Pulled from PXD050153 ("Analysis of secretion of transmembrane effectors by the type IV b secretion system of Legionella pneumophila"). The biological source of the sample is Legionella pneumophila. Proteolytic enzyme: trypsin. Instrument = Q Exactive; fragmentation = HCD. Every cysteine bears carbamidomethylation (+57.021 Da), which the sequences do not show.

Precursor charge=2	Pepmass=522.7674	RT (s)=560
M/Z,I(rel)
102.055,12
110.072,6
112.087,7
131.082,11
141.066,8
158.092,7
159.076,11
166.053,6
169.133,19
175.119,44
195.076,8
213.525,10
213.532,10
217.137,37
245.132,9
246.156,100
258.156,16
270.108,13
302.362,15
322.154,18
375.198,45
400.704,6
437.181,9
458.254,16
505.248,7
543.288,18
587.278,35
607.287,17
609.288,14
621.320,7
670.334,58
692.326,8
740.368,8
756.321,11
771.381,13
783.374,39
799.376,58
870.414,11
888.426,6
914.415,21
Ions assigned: E immonium = 102.06, R-NH3 immonium = 112.09, y1-NH3 = 158.09, y1 = 175.12, a2 = 217.14, b2 = 245.13, y2 = 246.16, y3 = 375.20, y7++ = 400.70, b4 = 458.25, y5 = 587.28, b6 = 670.33, a7 = 771.38, y7-NH3 = 783.37, b7 = 799.38, b8 = 870.41, y8-NH3 = 914.42
Suggested sequence: IMGRPDEAR (0.98)
Elemental formula: C42H73N15O14S
Monoisotopic mass: 1043.5182 Da
Error: +1.9 ppm
Precursor neutral mass: 1043.520 Da
Stretches of unproven order: I1-M2, G3-R4, P5-D6